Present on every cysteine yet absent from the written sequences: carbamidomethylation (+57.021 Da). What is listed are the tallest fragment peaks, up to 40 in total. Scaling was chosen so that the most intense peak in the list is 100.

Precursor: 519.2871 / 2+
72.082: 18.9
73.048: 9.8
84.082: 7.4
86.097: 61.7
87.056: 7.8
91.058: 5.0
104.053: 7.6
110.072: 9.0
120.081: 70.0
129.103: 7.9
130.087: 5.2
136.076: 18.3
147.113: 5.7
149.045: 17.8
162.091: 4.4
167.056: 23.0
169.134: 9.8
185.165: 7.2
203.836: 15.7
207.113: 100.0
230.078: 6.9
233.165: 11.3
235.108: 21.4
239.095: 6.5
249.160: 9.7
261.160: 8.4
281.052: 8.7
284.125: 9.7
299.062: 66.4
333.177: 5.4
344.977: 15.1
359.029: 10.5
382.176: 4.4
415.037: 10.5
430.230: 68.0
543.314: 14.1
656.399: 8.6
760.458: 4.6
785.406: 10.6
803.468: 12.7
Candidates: {"SFFLLPGEK": 0.99}
Modified residues: none | Molecular formula: C51H76N10O13 | Monoisotopic mass: 1036.5593 Da | Backbone bonds with an ion: 6 of 8 | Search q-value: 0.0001 | Order not fixed by the main ion series: S1-F2, G7-E8
Assigned peaks:
* 207.113 = a2
* 120.081 = imm F
* 430.230 = y4
* 86.097 = imm L/I
* 235.108 = b2
* 543.314 = y5
* 803.468 = y7
* 233.165 = int. FL-28
* 284.125 = int. PGE
* 656.399 = y6
* 261.160 = int. FL
* 129.103 = y1-18
* 84.082 = imm K-17
* 147.113 = y1
* 333.177 = y3
* 130.087 = y1-17
* 382.176 = b3

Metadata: Digestion was done with trypsin. The instrument was Q Exactive.